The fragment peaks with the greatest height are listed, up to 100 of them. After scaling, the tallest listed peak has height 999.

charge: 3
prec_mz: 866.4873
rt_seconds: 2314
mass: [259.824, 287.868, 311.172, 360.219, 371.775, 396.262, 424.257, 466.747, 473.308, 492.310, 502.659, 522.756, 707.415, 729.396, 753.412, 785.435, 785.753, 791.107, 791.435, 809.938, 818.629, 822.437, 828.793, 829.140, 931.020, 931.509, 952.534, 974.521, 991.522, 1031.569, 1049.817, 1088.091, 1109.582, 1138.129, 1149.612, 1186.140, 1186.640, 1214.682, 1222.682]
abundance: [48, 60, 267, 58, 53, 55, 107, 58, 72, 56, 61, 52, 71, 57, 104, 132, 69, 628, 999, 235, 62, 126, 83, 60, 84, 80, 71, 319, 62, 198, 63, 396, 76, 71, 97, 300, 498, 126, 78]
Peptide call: IIPVNLSELGGELIAQKDSFLAAAK (probable, 90%)
Modified residues: none | Formula: C118H197N29O36 | Error: -2.9 ppm | Matched intensity: 46% | Species: Myxococcus xanthus | Order not shown by the fragments: P3-V4, N5-L6, E8-L9, G10-E12, A15-K17, S19-F20, A22-K25
Matched peaks:
  311.172 internal PVN
  360.219 y4
  424.257 internal IPVN
  473.308 y5
  707.415 y7
  809.938 y16²⁺
  822.437 y8
  828.793 y24³⁺
  931.020 y18²⁺
  974.521 y19²⁺
  1088.091 y21²⁺
  1149.612 y11
  1186.140 y23²⁺
  1186.640 y23²⁺ iso1
  1222.682 b12

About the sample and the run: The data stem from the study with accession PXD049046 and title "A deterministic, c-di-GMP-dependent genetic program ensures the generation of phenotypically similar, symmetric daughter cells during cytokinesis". Derived from Myxococcus xanthus. Proteins were digested with trypsin. Spectra were recorded on Orbitrap Exploris 480 using HCD fragmentation.